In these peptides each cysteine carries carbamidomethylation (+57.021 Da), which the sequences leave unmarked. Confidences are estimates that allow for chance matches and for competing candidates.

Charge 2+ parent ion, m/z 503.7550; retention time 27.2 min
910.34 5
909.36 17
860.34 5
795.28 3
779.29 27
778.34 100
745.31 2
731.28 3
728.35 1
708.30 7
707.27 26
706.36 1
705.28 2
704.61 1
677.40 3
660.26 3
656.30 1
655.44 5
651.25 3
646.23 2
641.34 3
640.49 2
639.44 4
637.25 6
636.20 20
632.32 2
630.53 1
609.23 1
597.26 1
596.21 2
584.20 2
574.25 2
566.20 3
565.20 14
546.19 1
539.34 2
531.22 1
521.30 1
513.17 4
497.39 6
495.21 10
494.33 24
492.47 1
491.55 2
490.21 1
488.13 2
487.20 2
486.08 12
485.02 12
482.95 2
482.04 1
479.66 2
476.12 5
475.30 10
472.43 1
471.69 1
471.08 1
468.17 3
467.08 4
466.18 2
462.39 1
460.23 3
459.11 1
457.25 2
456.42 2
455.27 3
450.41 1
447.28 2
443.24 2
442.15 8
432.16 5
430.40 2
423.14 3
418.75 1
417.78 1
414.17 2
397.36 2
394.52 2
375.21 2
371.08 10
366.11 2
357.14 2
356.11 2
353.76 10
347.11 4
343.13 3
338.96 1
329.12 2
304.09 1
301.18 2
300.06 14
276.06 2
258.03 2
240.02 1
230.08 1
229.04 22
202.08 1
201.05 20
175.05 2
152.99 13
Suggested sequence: PMAAAAFAEK - 0.99
PTMs: none
Elemental formula: C45H71N11O13S
Error: +0.1 ppm
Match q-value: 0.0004
Neutral mass: 1005.495 Da
Specificity: one end was not made by the enzyme
Residues the ladder does not order: none
Identified fragments:
201.05	a2
229.04	b2
300.06	b3
343.13	a4
347.11	y3
371.08	b4
442.15	b5
443.24	b5 M+1
455.27	y9^2
494.33	y4
513.17	b6
565.20	y5
566.20	y5 M+1
636.20	y6
637.25	y6 M+1
660.26	b7
707.27	y7
708.30	y7 M+1
731.28	b8
778.34	y8
779.29	y8 M+1
860.34	b9
909.36	y9
910.34	y9 M+1

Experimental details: The peptide ions were fragmented by CID; the mass spectrometer was Orbitrap Fusion ETD. Expect fragment mass errors of up to 0.5 m/z. Material: synthetic peptides.